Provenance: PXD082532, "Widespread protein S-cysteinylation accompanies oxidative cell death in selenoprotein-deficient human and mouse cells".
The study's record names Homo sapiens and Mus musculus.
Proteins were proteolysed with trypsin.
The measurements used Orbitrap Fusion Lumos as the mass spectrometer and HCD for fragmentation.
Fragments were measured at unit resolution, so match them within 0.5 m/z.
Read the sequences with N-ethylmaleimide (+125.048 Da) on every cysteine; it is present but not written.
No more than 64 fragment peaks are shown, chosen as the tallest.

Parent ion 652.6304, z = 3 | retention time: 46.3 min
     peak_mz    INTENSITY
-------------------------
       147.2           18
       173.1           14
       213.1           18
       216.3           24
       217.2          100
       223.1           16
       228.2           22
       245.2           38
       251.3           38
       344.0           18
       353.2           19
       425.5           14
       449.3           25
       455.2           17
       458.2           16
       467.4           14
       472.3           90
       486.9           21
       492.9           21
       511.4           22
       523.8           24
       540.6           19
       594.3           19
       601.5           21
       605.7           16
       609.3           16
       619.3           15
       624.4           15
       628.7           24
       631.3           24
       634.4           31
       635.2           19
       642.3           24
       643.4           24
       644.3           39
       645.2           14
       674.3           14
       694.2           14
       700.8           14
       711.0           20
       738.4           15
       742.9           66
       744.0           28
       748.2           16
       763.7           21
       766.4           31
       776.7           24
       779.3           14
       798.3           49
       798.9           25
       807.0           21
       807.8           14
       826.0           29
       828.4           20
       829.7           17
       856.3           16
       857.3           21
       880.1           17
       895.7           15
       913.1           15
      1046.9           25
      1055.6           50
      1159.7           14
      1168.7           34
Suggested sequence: MLVQCM(ox)QDQEHPSIR
Match confidence: secure
PTMs: oxidation on M6 | Formula: C80H130N24O27S3 | Bonds covered: 6 of 14 | Observed mass: 1954.869 Da
Interpreted peaks: y5 at 609.3, y6 at 738.4, y10 2+ at 628.7, y12 2+ at 807.0, y13 2+ at 856.3, y14 2+ at 913.1, b2 at 245.2, b3 at 344.0, b10 2+ at 674.3, b13-H2O 2+ at 826.0, a2 at 217.2, b4-NH3 or y4-NH3 at 455.2, y4 or b4 at 472.3, y11 2+ or b11 2+ at 742.9